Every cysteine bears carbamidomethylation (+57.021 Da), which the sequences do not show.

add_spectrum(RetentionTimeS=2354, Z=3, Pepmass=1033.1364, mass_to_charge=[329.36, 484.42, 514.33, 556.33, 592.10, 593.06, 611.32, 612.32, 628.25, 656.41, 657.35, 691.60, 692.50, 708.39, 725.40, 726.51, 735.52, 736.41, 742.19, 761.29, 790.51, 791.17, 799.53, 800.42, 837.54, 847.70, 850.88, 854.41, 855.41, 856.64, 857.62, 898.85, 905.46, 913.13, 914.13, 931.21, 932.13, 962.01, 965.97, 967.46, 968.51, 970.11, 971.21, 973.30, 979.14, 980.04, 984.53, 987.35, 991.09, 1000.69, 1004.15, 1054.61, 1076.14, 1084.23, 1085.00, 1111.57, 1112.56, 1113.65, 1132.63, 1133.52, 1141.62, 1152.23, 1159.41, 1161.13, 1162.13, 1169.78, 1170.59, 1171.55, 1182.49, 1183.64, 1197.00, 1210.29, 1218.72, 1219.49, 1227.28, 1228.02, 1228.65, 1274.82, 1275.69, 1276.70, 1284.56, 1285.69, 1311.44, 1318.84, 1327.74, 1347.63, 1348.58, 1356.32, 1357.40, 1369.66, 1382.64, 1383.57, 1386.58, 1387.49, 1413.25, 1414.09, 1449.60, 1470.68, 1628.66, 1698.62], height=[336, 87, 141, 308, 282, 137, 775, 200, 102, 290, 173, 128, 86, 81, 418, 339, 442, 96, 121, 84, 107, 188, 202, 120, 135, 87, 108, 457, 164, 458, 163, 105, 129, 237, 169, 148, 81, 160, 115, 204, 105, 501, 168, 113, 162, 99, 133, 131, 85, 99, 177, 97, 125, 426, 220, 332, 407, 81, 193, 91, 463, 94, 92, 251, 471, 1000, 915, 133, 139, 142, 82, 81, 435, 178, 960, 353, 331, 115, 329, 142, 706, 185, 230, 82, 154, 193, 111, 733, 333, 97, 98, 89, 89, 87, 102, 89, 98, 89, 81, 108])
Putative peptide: AGGSNGSNNGN[+0.9840]NNNLNQSAEAGSIENPGKPGR
Assignment confidence: 0.45
Next best: AGGSNGSNN[+0.9840]GNNNNLNQSAEAGSIENPGKPGR [0.35]; AGGSNGSNNGNNN[+0.9840]NLNQSAEAGSIENPGKPGR [0.10]
Too few site-determining ions to place the modification firmly.
Protein match: Interference hedgehog (ihog, Q9VM64)
Residues: 830-861
Taxon: Drosophila melanogaster
Fragment assignments under the best match: {"329.36": "y3", "484.42": "y9^2", "514.33": "y5", "556.33": "y11^2", "611.32": "y6", "612.32": "y6 iso1", "628.25": "b8-NH3", "656.41": "y13^2", "708.39": "y7-NH3", "725.40": "y7", "735.52": "y15^2", "799.53": "y16^2", "854.41": "y8", "855.41": "y8 iso1", "856.64": "y17^2 or y25^3", "913.13": "y18^2", "967.46": "y9", "968.51": "y9 iso1", "970.11": "y19^2", "1054.61": "y10", "1084.23": "y21^2", "1111.57": "y11", "1141.62": "y22^2", "1159.41": "b13", "1169.78": "y23^2", "1182.49": "y12", "1227.28": "y24^2", "1284.56": "y25^2", "1327.74": "y26^2", "1356.32": "y27^2", "1382.64": "y14", "1383.57": "y14 iso1", "1386.58": "b15", "1387.49": "b15 iso1", "1413.25": "y28^2", "1628.66": "b17"}

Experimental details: Taxonomy: Drosophila melanogaster. Recorded for this sample: material: whole larvae; genotype: act-Gal4, Gal80ts > UAS-Ihog-RFP; treatment: RFP-Trap pull-down of Ihog-RFP; time: 18 h transgene expression; extract: RFP-Trap immunoprecipitate. The digestion used trypsin. Acquired on LTQ Orbitrap Velos with CID. Fragment masses are of low resolution, good to about 0.5 m/z.